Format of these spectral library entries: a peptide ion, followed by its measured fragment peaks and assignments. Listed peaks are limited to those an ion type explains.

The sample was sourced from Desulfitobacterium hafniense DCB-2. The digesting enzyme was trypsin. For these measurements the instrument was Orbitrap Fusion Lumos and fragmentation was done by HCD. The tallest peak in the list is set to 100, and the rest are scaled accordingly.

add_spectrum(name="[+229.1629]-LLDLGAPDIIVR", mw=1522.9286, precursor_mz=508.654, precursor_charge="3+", mz=[158.094, 175.121, 185.094, 185.167, 199.183, 201.125, 213.089, 213.162, 227.178, 229.121, 230.173, 257.164, 274.190, 315.263, 326.175, 342.206, 343.258, 356.725, 370.249, 387.276, 428.349, 439.260, 456.344, 483.334, 500.361, 538.329, 571.372, 598.363, 615.389, 656.462, 684.457, 695.417, 712.443, 713.483, 723.469, 741.479, 783.481, 784.522, 812.517, 840.503], intensity=[2, 17, 9, 2, 2, 3, 27, 2, 2, 3, 11, 8, 7, 7, 16, 2, 17, 16, 3, 15, 2, 4, 12, 1, 45, 1, 100, 2, 43, 2, 16, 2, 46, 1, 1, 62, 2, 7, 8, 6], assignment=["y(1)-NH3", "y(1)", "int. PD-CO", "int. IV-CO", "int. II-CO", "int. LD-CO", "int. PD", "int. IV", "int. II", "int. LD", "whole tag", "y(2)-NH3", "y(2)", "a(1)", "int. PDI", "int. LDL", "b(1)", "y(6)^2", "y(3)-NH3", "y(3)", "a(2)", "int. PDII", "b(2)", "y(4)-NH3", "y(4)", "int. PDIIV", "b(3)", "y(5)-NH3", "y(5)", "a(4)", "b(4)", "y(6)-NH3", "y(6)", "a(5)", "b(5)-H2O", "b(5)", "y(7)", "a(6)", "b(6)", "y(8)"])
Confidence: confident, 99%

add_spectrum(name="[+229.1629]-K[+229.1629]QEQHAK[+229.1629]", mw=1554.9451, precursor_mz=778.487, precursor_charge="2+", mz=[110.072, 230.172, 376.279, 447.316, 555.332, 559.437, 584.376, 587.433, 712.435, 715.488, 816.540, 844.533, 944.599, 952.516, 969.535, 972.595, 1081.659, 1109.653, 1180.690], intensity=[8, 100, 33, 48, 21, 26, 40, 41, 41, 16, 14, 58, 19, 20, 20, 51, 48, 63, 36], assignment=["imm H", "whole tag", "y(1)", "y(2)", "b(5)^2", "a(1)", "y(3)", "b(1)", "y(4)", "b(2)", "a(3)", "b(3)", "a(4)", "y(6)-NH3", "y(6)", "b(4)", "a(5)", "b(5)", "b(6)"])
Confidence: confident, 99%

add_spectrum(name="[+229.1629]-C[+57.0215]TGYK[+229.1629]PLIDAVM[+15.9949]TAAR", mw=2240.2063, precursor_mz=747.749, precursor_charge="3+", mz=[136.077, 158.094, 175.120, 229.131, 230.172, 246.158, 300.169, 317.195, 362.209, 390.204, 401.217, 418.244, 439.258, 463.258, 491.252, 501.282, 510.296, 534.803, 548.274, 583.332, 600.350, 639.872, 671.388, 679.402, 683.343, 696.415, 711.338, 726.415, 726.749, 735.386, 753.929, 754.430, 786.415, 789.447, 838.981, 839.483, 899.500, 989.543, 1068.598, 1109.638, 1173.637], intensity=[3, 9, 30, 7, 63, 5, 4, 21, 13, 18, 7, 8, 7, 4, 7, 8, 4, 39, 11, 4, 5, 21, 50, 5, 12, 11, 15, 47, 100, 4, 54, 59, 17, 31, 9, 13, 11, 6, 5, 51, 5], assignment=["imm Y", "y(1)-NH3", "y(1)", "y(2)-NH3", "whole tag", "y(2)", "y(3)-NH3", "y(3)", "a(1)", "b(1)", "y(4)-NH3", "y(4)", "int. PLID", "a(2)", "b(2)", "y(5)-CH4SO", "int. PLIDA", "b(5)^2", "b(3)", "b(6)^2", "y(6)-CH4SO", "b(7)^2", "y(7)-CH4SO", "int. TGYK[+229.1629]", "a(4)", "b(8)^2", "b(4)", "p-CH4SO^3", "p-CH4SO^3 iso1", "y(7)", "b(9)^2", "b(9)^2 iso1", "y(8)-CH4SO", "b(10)^2", "b(11)^2", "b(11)^2 iso1", "y(9)-CH4SO", "b(14)-H2O^2", "b(5)", "y(11)-CH4SO", "y(11)"])
Confidence: confident, 99%

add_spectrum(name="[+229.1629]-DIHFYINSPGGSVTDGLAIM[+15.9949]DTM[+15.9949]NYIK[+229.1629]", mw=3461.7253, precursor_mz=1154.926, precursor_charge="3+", mz=[110.072, 120.082, 136.077, 155.083, 202.084, 212.104, 230.172, 242.151, 263.072, 274.105, 281.126, 285.137, 286.142, 298.176, 299.137, 345.200, 371.710, 376.278, 398.205, 398.223, 430.290, 453.243, 458.285, 489.363, 509.786, 566.807, 567.349, 595.344, 601.318, 610.324, 652.428, 714.419, 742.414, 749.444, 750.383, 759.387, 766.471, 849.509, 877.482, 905.478, 913.509, 916.961, 945.471, 950.557, 990.565, 1014.557, 1018.563, 1065.585, 1104.608, 1129.583, 1132.606, 1191.645, 1201.627, 1212.619, 1219.639, 1325.705, 1396.745], intensity=[5, 15, 8, 6, 4, 9, 49, 6, 7, 7, 20, 5, 5, 37, 24, 42, 33, 81, 5, 6, 33, 25, 57, 49, 8, 14, 23, 100, 10, 11, 28, 24, 86, 4, 10, 5, 19, 25, 19, 83, 5, 5, 5, 29, 10, 8, 38, 21, 8, 8, 42, 7, 20, 16, 25, 8, 6], assignment=["imm H", "imm F", "imm Y", "int. PG", "int. NS", "int. PGG", "whole tag", "int. GLA", "int. M[+15.9949]D", "int. TDG", "int. NSP-H2O", "int. HF", "int. DGL", "b(3)^2", "int. NSP", "b(1)", "b(4)^2", "y(1)", "int. PGGSV", "int. IHF", "a(2)", "b(5)^2", "b(2)", "y(2)", "b(6)^2", "b(7)^2", "a(3)", "b(3)", "b(8)-H2O^2", "b(8)^2", "y(3)", "a(4)", "b(4)", "y(4)-NH3", "b(12)-H2O^2", "b(12)^2", "y(4)", "y(5)-CH4SO", "a(5)", "b(5)", "y(5)", "b(15)^2", "b(16)^2", "y(6)-CH4SO", "a(6)", "y(6)", "b(6)", "y(7)-CH4SO", "a(7)", "y(7)", "b(7)", "a(8)", "b(8)-H2O", "y(8)-CH4SO", "b(8)", "y(9)-CH4SO", "y(10)-CH4SO"])
Confidence: confident, 99%